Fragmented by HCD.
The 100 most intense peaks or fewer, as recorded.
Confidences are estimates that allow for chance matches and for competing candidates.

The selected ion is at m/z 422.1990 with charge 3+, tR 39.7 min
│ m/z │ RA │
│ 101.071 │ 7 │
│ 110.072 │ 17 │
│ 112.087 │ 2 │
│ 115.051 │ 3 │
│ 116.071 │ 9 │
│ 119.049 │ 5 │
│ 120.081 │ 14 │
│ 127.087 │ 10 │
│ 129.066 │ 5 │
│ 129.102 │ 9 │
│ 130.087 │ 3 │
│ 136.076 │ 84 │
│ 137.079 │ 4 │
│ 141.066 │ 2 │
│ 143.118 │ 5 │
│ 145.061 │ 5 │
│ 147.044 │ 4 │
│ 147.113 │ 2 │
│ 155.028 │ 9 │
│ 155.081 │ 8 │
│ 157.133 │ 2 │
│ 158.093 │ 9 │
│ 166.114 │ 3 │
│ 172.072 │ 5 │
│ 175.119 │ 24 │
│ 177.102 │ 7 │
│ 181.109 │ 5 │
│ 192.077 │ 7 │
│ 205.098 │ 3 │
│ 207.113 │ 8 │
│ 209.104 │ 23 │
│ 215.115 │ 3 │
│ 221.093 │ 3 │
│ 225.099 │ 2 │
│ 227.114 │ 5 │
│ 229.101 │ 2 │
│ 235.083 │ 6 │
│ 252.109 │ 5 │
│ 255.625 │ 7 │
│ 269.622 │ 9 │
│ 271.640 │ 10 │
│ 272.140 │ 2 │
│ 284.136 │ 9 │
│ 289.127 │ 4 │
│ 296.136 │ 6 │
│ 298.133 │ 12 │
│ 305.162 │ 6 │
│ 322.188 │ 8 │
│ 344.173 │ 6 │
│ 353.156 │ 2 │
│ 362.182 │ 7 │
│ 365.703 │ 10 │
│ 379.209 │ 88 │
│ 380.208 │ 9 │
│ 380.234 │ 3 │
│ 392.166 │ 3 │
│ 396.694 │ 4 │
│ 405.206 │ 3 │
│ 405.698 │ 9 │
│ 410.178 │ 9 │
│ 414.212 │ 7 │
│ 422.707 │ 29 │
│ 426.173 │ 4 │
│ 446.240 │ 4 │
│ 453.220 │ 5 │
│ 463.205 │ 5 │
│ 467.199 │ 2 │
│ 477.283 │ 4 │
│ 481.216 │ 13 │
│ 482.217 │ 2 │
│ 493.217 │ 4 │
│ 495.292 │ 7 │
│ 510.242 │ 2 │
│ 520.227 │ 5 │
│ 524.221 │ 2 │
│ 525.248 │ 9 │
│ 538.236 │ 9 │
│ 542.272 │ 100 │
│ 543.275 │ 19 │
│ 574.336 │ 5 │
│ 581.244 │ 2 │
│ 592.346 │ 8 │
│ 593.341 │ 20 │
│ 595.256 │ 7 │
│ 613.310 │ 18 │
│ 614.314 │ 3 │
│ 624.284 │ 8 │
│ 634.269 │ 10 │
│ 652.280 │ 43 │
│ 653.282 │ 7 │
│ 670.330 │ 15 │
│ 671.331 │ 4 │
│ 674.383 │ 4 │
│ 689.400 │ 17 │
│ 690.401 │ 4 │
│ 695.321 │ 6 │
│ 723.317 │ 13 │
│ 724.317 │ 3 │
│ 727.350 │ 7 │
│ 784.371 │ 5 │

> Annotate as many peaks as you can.
y1 175.119
y2 322.188
y3 379.209
y4 542.272
y4^2 271.640
y5 613.310
y6 670.330
y7 727.350
y8 784.371
b2 209.104
b3 296.136
b4 353.156
b5 410.178
b6 481.216
b7 538.236
b7^2 269.622
b8 595.256
b8^2 298.133
b9 652.280
b10 723.317
y1-NH3 158.093
y2-NH3 305.162
y3-NH3 362.182
y4-NH3 525.248
b5-H2O 392.166
b6-H2O 463.205
b7-H2O 520.227
b8-H2O^2 289.127
b9-H2O 634.269
a2 181.109
a6 453.220
a7 510.242
a9 624.284
a10 695.321
internal GA-CO 101.071
internal GG 115.051
internal GA 129.066
internal SG 145.061
internal GGG 172.072
internal GF-CO 177.102
internal GF 205.098
internal YG 221.093
internal HS 225.099
immonium H 110.072
immonium R-NH3 112.087
immonium F 120.081
immonium Y 136.076
immonium Y M+1 137.079
y4^2 M+1 272.140
b6 M+1 482.217
y4 M+1 543.275
y5 M+1 614.314
b9 M+1 653.282
y6 M+1 671.331
b10 M+1 724.317

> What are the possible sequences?
AHSGGAGGGAYGFR
Probability correct: 99%

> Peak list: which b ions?
b2, b3, b4, b5, b6, b7, b8, b9 and b10.